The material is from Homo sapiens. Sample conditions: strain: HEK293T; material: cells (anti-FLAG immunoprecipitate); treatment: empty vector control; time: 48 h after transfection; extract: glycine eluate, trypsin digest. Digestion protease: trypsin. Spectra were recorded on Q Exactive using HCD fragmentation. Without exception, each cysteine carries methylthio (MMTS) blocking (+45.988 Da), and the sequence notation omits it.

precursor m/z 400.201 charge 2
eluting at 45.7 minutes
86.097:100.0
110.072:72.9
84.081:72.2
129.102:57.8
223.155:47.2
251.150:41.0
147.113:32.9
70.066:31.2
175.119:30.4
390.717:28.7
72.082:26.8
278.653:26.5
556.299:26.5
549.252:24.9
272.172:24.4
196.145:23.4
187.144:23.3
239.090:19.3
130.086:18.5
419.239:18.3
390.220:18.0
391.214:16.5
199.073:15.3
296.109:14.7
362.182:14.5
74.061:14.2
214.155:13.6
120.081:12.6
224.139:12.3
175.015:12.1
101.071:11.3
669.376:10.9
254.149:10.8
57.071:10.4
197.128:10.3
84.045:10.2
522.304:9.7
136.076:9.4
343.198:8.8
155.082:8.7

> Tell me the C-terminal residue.
Lysine [K].

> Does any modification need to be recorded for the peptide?
No modifications to list.

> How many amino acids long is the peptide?
It has 7 residues.

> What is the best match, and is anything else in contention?
#1 HLPGVCK (85%)

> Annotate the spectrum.
70.066: immonium P | 72.082: immonium V | 84.081: immonium K-NH3 | 86.097: immonium L/I | 110.072: immonium H | 129.102: y1-H2O+ | 130.086: y1-NH3+ | 147.113: y1+ | 155.082: internal PG | 223.155: a2+ | 251.150: b2+ | 254.149: internal PGV | 296.109: y2+ | 549.252: y5+

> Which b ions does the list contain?
b2.

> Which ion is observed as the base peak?
The identity of the m/z 86.097 peak is immonium L/I: the immonium ion of leucine or isoleucine.

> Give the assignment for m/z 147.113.
m/z 147.113 is identified as y1+, representing the last residue (K), charge 1+.